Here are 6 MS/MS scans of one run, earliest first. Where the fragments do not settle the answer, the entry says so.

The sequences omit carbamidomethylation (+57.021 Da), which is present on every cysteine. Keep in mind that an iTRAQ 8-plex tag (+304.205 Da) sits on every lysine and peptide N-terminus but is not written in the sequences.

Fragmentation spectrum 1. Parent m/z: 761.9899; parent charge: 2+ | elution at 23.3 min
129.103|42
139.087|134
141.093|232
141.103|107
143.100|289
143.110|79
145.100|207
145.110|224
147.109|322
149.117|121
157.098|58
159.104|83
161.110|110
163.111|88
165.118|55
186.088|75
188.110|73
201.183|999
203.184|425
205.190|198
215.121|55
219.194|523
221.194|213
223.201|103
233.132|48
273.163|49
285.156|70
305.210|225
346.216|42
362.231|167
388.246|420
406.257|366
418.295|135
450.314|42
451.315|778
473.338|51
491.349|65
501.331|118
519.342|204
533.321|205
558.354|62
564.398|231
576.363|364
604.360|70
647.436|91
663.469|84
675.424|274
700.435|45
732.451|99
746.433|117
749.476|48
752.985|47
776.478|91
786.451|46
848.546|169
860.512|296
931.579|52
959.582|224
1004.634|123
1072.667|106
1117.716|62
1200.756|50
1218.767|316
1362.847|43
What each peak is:
* 451.315 = y1 +K
* 564.398 = y2 +I
* 663.469 = y3 +V
* 848.546 = y5 +GQ
* 1004.634 = y7 +GV
* 1117.716 = y8 +I
* 406.257 = b1 +T
* 519.342 = b2 +I
* 576.363 = b3 +G
* 675.424 = b4 +V
* 732.451 = b5 +G
* 860.512 = b6 +Q
* 959.582 = b7 +V
* 1072.667 = b8 +I
* 501.331 = b2-H2O
* 558.354 = b3-H2O
* 491.349 = a2
* 647.436 = a4
* 931.579 = a7
* 752.985 = precursor-H2O^2
* 285.156 = int. VGQ
* 305.210 = intact tag
Sequence: TIGVGQVIK - 0.99
PTMs: only the fixed ones
Formula: C55[13C]14H123N17[15N]2O18
Monoisotopic mass: 1521.9704 Da
Taxon: Microcystis aeruginosa

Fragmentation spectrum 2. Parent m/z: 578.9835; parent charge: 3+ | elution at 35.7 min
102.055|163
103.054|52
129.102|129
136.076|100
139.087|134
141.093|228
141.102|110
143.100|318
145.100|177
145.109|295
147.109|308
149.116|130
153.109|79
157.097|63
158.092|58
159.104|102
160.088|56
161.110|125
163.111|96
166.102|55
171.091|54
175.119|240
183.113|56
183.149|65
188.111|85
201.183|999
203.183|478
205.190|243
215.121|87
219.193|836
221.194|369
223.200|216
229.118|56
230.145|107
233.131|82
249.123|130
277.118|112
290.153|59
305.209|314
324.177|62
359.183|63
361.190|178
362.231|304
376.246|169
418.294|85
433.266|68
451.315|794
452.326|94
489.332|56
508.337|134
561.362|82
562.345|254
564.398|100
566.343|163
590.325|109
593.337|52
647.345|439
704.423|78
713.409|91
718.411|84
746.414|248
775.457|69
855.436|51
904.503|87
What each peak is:
* 451.315 = y1 +K
* 566.343 = y2 +D
* 713.409 = y3 +F
* 362.231 = b1 +G
* 590.325 = b3 +PM
* 647.345 = b4 +G
* 746.414 = b5 +V
* 102.055 = E immonium
* 305.209 = intact tag
Sequence: GPMGVFEFDK - 0.99
PTMs: only the fixed ones
Formula: C66[13C]14H123N17[15N]2O21S
Monoisotopic mass: 1733.9272 Da
Taxon: Microcystis aeruginosa

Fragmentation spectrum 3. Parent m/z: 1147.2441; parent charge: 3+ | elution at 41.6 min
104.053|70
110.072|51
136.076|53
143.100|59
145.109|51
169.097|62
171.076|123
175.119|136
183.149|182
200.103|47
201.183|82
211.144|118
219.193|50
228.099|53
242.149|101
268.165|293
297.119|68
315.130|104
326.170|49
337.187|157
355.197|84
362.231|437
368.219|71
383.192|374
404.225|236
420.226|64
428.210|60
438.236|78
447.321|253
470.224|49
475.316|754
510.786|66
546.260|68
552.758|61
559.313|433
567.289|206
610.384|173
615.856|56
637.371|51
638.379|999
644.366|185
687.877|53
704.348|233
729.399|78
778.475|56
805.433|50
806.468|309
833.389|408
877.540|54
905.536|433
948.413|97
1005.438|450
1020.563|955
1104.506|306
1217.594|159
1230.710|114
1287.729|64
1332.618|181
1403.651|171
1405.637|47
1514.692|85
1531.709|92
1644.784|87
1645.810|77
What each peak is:
* 175.119 = y1 +R
* 404.225 = y4 +GTA
* 567.289 = y5 +Y
* 704.348 = y6 +H
* 833.389 = y7 +E
* 948.413 = y8 +D
* 1005.438 = y9 +G
* 1104.506 = y10 +V
* 552.758 = y10^2
* 1217.594 = y11 +I
* 1332.618 = y12 +D
* 1403.651 = y13 +A
* 1531.709 = y14 +Q
* 1644.784 = y15 +L
* 362.231 = b1 +G
* 475.316 = b2 +I
* 638.379 = b3 +Y
* 806.468 = b5 +PA
* 905.536 = b6 +V
* 1020.563 = b7 +D
* 1230.710 = b9 +PL
* 1287.729 = b10 +G
* 1514.692 = y14-NH3
* 447.321 = a2
* 610.384 = a3
* 778.475 = a5
* 877.540 = a6
* 169.097 = int. PA
* 183.149 = int. PL-CO
* 200.103 = int. QA
* 211.144 = int. PL
* 242.149 = int. LQ
* 268.165 = int. PAV
* 315.130 = int. QAD
* 326.170 = int. DPL
* 355.197 = int. PLGS
* 383.192 = int. PAVD
* 428.210 = int. LQAD
* 104.053 = M immonium
* 110.072 = H immonium
* 136.076 = Y immonium
Sequence: GIYPAVDPLGSTSTMLQADIVGDEHYGTAR selected as M+1 - 0.99
PTMs: only the fixed ones
Formula: C143[13C]7H236N39[15N]O50S
Monoisotopic mass: 3437.7080 Da
Taxon: Microcystis aeruginosa

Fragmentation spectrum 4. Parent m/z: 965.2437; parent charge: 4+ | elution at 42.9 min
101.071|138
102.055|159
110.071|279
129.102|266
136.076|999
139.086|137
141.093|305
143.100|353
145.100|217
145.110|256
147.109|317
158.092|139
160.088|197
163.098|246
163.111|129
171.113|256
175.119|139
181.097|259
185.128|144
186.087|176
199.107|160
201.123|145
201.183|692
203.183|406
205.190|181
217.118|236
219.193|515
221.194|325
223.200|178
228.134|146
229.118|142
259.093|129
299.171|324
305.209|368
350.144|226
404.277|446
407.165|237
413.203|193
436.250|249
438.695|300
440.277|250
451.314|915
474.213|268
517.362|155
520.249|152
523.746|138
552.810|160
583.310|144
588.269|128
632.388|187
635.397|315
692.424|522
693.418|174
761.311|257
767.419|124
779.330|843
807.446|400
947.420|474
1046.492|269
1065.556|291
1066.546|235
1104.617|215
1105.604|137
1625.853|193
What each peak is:
* 451.314 = y1 +K
* 635.397 = y3 +PS
* 692.424 = y4 +G
* 807.446 = y5 +D
* 1104.617 = y8 +PTV
* 552.810 = y8^2
* 404.277 = b1 +V
* 517.362 = b2 +I
* 632.388 = b3 +N(deam)
* 1065.556 = b7
* 413.203 = int. PTVD
* 101.071 = Q immonium
* 102.055 = E immonium
* 110.071 = H immonium
* 305.209 = intact tag
Sequence: VIN(deam)DNFGLAEGLMTTVHSM(ox)TATQPTVDGPSK selected as M+1 - 0.85
PTMs: deamidation on N3 and oxidation on M19
Formula: C152[13C]14H270N42[15N]2O56S2
Monoisotopic mass: 3855.9484 Da
Taxon: Microcystis aeruginosa

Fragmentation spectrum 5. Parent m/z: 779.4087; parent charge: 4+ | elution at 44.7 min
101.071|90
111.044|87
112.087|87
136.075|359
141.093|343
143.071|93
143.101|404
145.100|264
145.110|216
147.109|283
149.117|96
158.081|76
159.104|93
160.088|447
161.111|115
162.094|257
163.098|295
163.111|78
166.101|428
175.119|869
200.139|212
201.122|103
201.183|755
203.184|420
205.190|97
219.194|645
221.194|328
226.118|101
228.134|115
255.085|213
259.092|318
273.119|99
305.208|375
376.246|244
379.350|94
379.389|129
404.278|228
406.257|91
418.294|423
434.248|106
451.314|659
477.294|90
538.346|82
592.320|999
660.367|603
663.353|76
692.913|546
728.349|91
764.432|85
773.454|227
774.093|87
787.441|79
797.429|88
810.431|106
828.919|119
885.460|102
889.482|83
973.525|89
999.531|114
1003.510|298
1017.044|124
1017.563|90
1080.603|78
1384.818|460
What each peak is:
* 175.119 = y1 +R
* 660.367 = y6
* 773.454 = y7 +I
* 1003.510 = y9 +DD
* 406.257 = b1 +T
* 477.294 = b2 +A
* 592.320 = b3 +D
* 828.919 = b12^2
* 885.460 = b13^2 +L
* 999.531 = b15^2 +LN(deam)
* 273.119 = y2-NH3
* 1017.044 = y18-NH3^2
* 112.087 = R-NH3 immonium
Sequence: TADPM(ox)PMLRPPELLN(deam)IDDIGTVIDR selected as M+1 - 0.35; alternatively TADPM(ox)PMLRPPELLNIDDIGTVIDR selected as M+2 - 0.30; alternatively TADPMPM(ox)LRPPELLNIDDIGTVIDR selected as M+2 - 0.20
Taxon: Microcystis aeruginosa

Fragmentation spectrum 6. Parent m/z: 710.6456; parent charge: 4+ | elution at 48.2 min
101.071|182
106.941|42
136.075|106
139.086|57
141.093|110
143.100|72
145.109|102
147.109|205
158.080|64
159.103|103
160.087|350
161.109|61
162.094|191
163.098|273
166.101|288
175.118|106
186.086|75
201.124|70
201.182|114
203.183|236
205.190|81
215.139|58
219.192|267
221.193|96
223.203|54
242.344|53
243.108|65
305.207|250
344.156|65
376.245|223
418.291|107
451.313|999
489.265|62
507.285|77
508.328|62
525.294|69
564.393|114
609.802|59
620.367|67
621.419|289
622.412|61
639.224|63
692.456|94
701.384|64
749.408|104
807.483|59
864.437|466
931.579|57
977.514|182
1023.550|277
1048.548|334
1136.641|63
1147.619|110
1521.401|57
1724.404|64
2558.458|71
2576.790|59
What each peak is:
* 451.313 = y1 +K
* 564.393 = y2 +L
* 621.419 = y3 +G
* 692.456 = y4 +A
* 807.483 = y5 +D
* 1023.550 = y7 +SE
* 1136.641 = y8 +I
* 376.245 = b1 +A
* 507.285 = b2 +M
* 620.367 = b3 +L
* 749.408 = b4 +E
* 864.437 = b5 +D
* 977.514 = b6 +I
* 1048.548 = b7 +A
* 1147.619 = b8 +V
* 489.265 = b2-H2O
* 186.086 = int. GQ
* 243.108 = int. GGQ
* 101.071 = Q immonium
* 305.207 = intact tag
Sequence: AMLEDIAVLTGGQVISEDAGLK selected as M+1 - 0.95; alternatively AMLEDIAVLTGGQ(deam)VISEDAGLK - 0.05
PTMs: only the fixed ones
Formula: C110[13C]14H212N30[15N]2O40S
Monoisotopic mass: 2837.5670 Da
Taxon: Microcystis aeruginosa

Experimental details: Sample from Microcystis aeruginosa. Cells ground in liquid nitrogen, TCA/acetone precipitation, SDT lysis, FASP trypsin digestion, 8-plex iTRAQ labelling, pooled, SCX fractionation into 15 fractions, C18 nanoLC-MS/MS (60 min) on Q Exactive, positive mode, top-10 HCD. Recorded for this sample: strain: FACHB-905; material: cells; medium: BG-11 with varied phosphorus; time: 7 days; mixed conditions: phosphorus 5.4 mg/L (2 replicates), 0.054 mg/L (3 replicates), 0 mg/L (3 replicates); fraction: SCX fraction 6. The digest was prepared with trypsin. The instrument in this experiment was Q Exactive HF; ions were fragmented by HCD.